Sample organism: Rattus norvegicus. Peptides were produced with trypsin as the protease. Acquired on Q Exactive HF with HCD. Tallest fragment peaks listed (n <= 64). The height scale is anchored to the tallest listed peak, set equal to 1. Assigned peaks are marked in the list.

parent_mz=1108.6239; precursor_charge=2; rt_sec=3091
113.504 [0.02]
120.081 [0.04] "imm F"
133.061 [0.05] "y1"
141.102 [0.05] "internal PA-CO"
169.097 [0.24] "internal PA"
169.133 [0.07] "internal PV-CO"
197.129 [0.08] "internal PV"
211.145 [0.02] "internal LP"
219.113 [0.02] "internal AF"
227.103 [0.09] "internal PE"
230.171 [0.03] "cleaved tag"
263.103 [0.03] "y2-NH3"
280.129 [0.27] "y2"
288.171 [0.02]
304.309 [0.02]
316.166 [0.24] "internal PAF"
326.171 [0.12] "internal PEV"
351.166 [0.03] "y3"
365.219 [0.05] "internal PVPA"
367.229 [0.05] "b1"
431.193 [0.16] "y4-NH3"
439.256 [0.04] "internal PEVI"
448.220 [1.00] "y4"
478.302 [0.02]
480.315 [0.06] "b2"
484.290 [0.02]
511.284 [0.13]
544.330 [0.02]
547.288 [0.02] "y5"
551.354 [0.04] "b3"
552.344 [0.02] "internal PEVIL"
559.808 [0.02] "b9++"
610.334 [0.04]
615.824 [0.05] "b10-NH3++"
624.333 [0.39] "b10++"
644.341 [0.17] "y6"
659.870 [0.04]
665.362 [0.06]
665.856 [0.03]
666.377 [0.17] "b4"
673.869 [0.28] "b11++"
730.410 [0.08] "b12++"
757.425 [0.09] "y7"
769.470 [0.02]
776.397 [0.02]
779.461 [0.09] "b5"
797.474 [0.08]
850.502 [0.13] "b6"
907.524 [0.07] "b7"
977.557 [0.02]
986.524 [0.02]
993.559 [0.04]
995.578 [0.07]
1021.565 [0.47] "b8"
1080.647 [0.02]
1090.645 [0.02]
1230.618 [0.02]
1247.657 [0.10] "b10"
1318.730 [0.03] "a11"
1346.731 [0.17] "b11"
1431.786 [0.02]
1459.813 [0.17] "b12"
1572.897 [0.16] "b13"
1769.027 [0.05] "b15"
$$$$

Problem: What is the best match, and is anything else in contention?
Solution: [TMT6plex]-HIADLAGNPEVILPVPAFN - very high, 99%